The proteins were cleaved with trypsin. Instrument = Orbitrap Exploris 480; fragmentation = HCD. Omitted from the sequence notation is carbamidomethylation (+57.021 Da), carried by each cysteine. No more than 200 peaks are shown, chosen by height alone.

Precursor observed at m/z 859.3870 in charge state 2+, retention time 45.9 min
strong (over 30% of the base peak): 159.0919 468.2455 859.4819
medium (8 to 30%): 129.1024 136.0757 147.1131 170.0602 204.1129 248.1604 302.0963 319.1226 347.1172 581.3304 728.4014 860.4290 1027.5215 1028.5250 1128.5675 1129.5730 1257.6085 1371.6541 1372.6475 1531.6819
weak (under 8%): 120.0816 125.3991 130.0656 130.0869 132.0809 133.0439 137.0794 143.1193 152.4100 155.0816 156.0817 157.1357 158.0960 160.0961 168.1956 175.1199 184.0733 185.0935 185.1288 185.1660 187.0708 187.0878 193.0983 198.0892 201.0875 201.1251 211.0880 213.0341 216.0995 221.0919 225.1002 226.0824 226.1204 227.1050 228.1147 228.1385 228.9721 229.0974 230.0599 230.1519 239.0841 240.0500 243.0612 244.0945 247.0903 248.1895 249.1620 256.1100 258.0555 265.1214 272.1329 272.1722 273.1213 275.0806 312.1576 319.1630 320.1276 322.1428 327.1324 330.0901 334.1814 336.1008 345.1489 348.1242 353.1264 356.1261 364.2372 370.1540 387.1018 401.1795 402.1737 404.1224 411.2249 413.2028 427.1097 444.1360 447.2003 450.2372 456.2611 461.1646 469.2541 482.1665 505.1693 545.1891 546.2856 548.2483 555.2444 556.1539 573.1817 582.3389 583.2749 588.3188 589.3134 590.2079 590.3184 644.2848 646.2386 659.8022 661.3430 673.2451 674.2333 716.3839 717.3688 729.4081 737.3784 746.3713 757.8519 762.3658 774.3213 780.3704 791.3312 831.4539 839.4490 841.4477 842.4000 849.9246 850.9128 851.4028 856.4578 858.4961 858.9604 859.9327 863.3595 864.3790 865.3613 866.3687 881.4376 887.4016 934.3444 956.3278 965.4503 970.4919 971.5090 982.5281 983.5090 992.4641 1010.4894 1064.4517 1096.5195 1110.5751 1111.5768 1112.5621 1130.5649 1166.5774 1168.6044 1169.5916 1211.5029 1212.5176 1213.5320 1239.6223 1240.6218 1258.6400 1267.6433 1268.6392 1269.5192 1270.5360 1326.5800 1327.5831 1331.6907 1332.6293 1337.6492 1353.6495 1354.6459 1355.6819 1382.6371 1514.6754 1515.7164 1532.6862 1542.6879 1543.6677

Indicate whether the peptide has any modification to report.
No, none to report.

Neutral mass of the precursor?
First m/z − 1.00728, then × 2: 1716.759 Da.

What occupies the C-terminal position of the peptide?
K = lysine.

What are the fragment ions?
  120.08 imm(F)
  129.10 y1-H2O
  130.09 y1-NH3
  133.04 imm(C(cam))
  136.08 imm(Y)
  137.08 imm(Y)+i
  147.11 y1
  159.09 imm(W)
  160.10 imm(W)+i
  193.10 internal GY-CO
  216.10 internal NE-CO
  221.09 internal GY
  226.08 internal NE-H2O
  230.15 y2-H2O
  244.09 internal NE
  248.16 y2
  249.16 y2+i
  273.12 internal TGN
  275.08 internal CN
  319.12 a2
  320.13 a2+i
  322.14 internal GYT
  347.12 b2
  348.12 b2+i
  401.18 internal TGNQ
  404.12 internal CNE
  411.22 y3
  444.14 b3-NH3
  447.20 internal GNQF
  450.24 y4-H2O
  461.16 b3
  468.25 y4
  505.17 internal CNET
  573.18 b4-NH3
  581.33 y5
  582.34 y5+i
  590.21 b4
  673.25 b5-H2O
  728.40 y6
  729.41 y6+i
  856.46 y7
  970.49 y8
  1010.49 y9-NH3
  1027.52 y9
  1028.53 y9+i
  1128.57 y10
  1129.57 y10+i
  1257.61 y11
  1353.65 y12-H2O
  1371.65 y12
  1372.65 y12+i
  1531.68 y13
  1532.69 y13+i

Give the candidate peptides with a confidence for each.
WCNETGNQFLGYTK
Estimated confidence: 99%

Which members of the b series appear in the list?
b2, b3 and b4.

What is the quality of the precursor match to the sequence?
The mass error is +1.7 ppm, as the calculated m/z is 859.3856.

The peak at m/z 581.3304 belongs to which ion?
The signal at m/z 581.3304 is annotated y5: the last 5 residues (LGYTK), charge 1+.